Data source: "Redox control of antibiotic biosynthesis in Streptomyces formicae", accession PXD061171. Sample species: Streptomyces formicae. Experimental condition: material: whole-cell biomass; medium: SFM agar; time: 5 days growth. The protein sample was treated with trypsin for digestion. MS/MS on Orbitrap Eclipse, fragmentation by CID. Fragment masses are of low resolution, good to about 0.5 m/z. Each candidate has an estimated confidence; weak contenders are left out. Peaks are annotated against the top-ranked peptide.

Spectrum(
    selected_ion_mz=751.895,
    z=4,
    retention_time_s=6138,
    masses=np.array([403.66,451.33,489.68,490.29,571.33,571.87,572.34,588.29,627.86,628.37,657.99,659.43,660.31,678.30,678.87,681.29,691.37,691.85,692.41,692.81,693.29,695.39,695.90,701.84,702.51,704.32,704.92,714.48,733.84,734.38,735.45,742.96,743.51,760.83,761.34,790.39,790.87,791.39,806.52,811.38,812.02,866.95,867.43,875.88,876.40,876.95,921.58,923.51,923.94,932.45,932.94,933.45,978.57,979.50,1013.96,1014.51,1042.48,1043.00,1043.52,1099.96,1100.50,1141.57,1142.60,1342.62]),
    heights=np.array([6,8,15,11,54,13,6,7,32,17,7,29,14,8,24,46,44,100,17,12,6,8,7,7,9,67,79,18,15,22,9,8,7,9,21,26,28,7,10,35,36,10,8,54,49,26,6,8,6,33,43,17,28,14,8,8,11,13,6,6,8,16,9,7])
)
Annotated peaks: y12++ at 704.32; y13++ +L at 761.34; y14++ +T at 811.38; y15++ +E at 875.88; y16++ +L at 932.94; y17++ +Y at 1013.96; y18++ +G at 1043.00; y19++ +D at 1100.50; y19+++ at 733.84; b3 +(tmtpro)-VLA at 588.29; b4 +A at 659.43; b5 +F at 806.52; b6 +D at 921.58; b7 +G at 978.57; b8 +Y at 1141.57; b9++ +L at 627.86; y15-H2O++ at 866.95; y16-H2O++ at 923.51; b12-H2O++ at 790.39; b4 isotope at 660.31; b7 isotope at 979.50; b8 isotope at 1142.60
Proposed sequence: (tmtpro)-VLAAFDGYLETLPESSLTRPDSYR (probable, 90%)
PTMs: a TMTpro tag on the N-terminus; Formula: C129[13C]7H211N31[15N]2O43; Calculated mass: 3003.5514 Da; Share of listed intensity explained: 36%; Protein: DUF2252 domain-containing protein (KY5_2043, A0A291Q5P5); Residues: 223-246; Order taken from the database: V1-A3, P13-R24